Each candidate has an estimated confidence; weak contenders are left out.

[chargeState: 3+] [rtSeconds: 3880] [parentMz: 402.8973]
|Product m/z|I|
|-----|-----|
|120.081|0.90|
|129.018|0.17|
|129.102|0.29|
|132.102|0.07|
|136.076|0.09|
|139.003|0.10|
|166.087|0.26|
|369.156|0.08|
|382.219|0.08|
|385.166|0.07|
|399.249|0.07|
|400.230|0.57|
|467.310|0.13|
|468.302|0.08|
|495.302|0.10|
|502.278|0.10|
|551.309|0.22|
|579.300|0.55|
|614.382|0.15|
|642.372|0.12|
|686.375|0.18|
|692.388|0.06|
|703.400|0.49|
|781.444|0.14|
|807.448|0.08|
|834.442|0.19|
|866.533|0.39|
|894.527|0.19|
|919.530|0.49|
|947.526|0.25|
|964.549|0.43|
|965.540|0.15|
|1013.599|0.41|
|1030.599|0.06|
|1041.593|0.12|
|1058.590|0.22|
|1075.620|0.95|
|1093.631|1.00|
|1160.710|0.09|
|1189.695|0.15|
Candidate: RKDPRQIFF, 99%
Modified residues: none
Molecular formula: C56H87N17O13
Monoisotopic mass: 1205.6669 Da
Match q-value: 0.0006
Protein match: Large ribosomal subunit protein uL15m (MRPL15, Q9P015)
Taxon: Homo sapiens
Matched peaks:
- 166.087: y1 +F
- 807.448: y6
- 400.230: b3 +RKD
- 781.444: b6 +PRQ
- 894.527: b7 +I
- 1041.593: b8 +F
- 382.219: b3-H2O
- 866.533: a7
- 1013.599: a8
- 495.302: internal-PRQI
- 642.372: internal-PRQIF
- 120.081: Imm-F

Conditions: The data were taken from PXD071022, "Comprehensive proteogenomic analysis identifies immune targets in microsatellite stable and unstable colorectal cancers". Taxon: Homo sapiens. Sample conditions: material: primary tumor tissue (colon); clinical group: colorectal adenocarcinoma; extract: HLA class I peptides (W6/32 immunoprecipitation). The peptides were measured without protease digestion. Acquisition was done on Orbitrap Ascend.